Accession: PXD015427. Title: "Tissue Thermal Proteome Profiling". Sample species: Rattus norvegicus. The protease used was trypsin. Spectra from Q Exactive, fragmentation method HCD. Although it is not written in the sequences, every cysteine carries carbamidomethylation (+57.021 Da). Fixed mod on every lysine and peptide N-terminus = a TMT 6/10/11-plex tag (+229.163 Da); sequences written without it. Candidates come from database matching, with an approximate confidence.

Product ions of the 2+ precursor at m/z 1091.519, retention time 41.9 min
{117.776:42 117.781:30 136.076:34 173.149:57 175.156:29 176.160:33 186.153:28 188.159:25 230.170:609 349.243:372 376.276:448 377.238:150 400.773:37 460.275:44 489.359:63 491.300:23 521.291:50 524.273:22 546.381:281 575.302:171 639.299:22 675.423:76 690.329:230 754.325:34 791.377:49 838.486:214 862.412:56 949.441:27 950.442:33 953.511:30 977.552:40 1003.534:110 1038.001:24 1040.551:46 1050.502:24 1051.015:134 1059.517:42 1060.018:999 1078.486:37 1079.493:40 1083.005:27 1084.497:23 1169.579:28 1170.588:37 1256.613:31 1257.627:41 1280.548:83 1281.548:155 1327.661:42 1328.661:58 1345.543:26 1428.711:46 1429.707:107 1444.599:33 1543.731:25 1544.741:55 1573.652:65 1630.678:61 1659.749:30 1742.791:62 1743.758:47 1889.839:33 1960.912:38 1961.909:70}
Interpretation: FM[Oxidation]DDTASESDYEGIK (confidence 0.99)
Modifications: oxidation on M2; Calculated monoisotopic mass: 2181.0189 Da; Intensity explained: 58%; Backbone bonds with an ion: 14 of 14; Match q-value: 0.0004; Observed mass: 2181.023 Da; Stretches of unproven order: none
Labelled peaks:
y1: 376.28
y2: 489.36
y3: 546.38
y4: 675.42
y5: 838.49
y6: 953.51
y7: 1040.55
y8: 1169.58
y9: 1256.61
y10: 1327.66
y11: 1428.71
y12: 1543.73
b1: 377.24
b2: 524.27
b3: 639.30
b4: 754.33
b2-CH4SO: 460.28
b3-CH4SO: 575.30
b4-CH4SO: 690.33
b5-CH4SO: 791.38
b6-CH4SO: 862.41
b7-CH4SO: 949.44
b8-CH4SO: 1078.49
b10-CH4SO: 1280.55
a1: 349.24
precursor-CH4SO++: 1059.52
precursor-NH3++: 1083.01
Imm-Y: 136.08
tag ion: 230.17
b8-CH4SO M+1: 1079.49
y8 M+1: 1170.59
y9 M+1: 1257.63
y10 M+1: 1328.66